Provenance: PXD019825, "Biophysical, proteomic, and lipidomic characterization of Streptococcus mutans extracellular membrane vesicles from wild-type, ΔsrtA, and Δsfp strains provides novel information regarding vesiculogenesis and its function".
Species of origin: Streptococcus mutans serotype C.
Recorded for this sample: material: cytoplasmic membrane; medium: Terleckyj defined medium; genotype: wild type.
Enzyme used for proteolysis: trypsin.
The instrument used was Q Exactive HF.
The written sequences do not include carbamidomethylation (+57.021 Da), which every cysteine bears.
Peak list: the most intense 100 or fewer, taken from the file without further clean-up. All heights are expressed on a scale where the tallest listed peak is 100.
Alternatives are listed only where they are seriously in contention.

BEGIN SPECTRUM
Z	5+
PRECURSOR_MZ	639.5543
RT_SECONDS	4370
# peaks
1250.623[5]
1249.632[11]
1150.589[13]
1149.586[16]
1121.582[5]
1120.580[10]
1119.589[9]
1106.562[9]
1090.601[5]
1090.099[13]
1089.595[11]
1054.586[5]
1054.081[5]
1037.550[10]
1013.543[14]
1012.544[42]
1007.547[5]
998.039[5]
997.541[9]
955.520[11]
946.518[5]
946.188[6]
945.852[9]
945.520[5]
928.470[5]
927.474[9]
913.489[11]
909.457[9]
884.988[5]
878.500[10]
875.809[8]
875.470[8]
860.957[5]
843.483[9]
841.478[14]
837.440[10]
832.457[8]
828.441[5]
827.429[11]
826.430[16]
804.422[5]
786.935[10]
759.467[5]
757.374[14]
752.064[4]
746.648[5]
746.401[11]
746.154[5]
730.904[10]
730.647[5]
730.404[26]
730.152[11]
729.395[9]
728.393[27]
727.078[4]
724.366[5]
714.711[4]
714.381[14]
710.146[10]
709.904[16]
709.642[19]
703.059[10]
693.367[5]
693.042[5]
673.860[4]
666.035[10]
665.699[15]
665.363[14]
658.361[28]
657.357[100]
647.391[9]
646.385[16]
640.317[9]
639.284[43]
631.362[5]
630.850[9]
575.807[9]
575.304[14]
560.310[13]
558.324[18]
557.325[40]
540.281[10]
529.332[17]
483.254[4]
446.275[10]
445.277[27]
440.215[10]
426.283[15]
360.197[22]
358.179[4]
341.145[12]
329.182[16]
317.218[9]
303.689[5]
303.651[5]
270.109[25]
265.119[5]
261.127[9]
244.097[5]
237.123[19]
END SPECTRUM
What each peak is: 317.22 y3 +VAK, 445.28 y5 +GA, 560.31 y6 +D, 657.36 y7 +P, 329.18 y7^2+, 728.39 y8 +A, 841.48 y9 +L, 955.52 y10 +N, 1012.54 y11 +G, 575.30 y12^2+ +H, 878.50 y18^2+, 832.46 y24^3+, 875.47 y25^3+ +E, 945.52 y27^3+ +PL, 360.20 b3 +VIM(ox), 270.11 internal-DGP, 341.15 internal-ENP, 358.18 internal-IM(ox)P, 440.22 internal-PDGAV, 575.81 y12^2+ 13C, 658.36 y7 13C, 729.40 y8 13C, 875.81 y25^3+ 13C, 945.85 y27^3+ 13C, 946.19 y27^3+ 13C2, 946.52 y27^3+ 13C3, 1013.54 y11 13C
Likeliest peptide: VIM(ox)PLENPKREDGPLIILHGNLAPDGAVAK 0.90
Molecular formula: C142H237N39O42S; Mass error: +0.7 ppm; Backbone bonds with an ion: 13 of 29; Organism: Streptococcus mutans